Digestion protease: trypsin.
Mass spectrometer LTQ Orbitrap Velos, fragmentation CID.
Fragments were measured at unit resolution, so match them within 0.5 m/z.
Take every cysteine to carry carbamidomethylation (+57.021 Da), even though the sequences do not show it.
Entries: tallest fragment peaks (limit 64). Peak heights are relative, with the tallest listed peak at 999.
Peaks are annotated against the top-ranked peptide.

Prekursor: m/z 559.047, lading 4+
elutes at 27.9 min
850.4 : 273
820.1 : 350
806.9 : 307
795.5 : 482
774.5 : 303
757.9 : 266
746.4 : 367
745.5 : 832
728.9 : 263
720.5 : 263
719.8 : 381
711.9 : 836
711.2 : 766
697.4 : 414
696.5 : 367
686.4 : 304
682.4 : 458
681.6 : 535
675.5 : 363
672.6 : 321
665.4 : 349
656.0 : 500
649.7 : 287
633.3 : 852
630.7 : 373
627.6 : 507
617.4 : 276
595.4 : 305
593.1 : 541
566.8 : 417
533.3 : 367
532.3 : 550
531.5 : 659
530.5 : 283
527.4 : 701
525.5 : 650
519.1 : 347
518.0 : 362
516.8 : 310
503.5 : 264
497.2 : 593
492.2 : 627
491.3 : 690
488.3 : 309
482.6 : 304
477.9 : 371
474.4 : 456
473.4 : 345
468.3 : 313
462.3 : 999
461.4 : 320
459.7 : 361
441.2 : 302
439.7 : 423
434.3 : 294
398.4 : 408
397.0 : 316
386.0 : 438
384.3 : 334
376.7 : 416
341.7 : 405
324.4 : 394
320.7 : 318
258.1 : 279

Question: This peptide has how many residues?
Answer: Residue count: 21.

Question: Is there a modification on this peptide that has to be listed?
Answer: Nope.

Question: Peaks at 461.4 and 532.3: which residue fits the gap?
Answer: Spacing 70.9 -> alanine (A), residue mass 71.0.

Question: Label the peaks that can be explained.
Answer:
ion	m/z
b2	258.1
y8^2	434.3
y4	461.4
y10^2	527.4
y5	532.3
b5	595.4
y12^2	627.6
y6	633.3
y13^2	656.0
y14^2	719.8
b7	795.5
y16^2	820.1
y8-NH3	850.4

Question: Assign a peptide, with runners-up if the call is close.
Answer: KESIHSIQGSIVSPHTAATNR (very high, 99%)

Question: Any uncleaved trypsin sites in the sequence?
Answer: 1, on the C-terminal side of K1.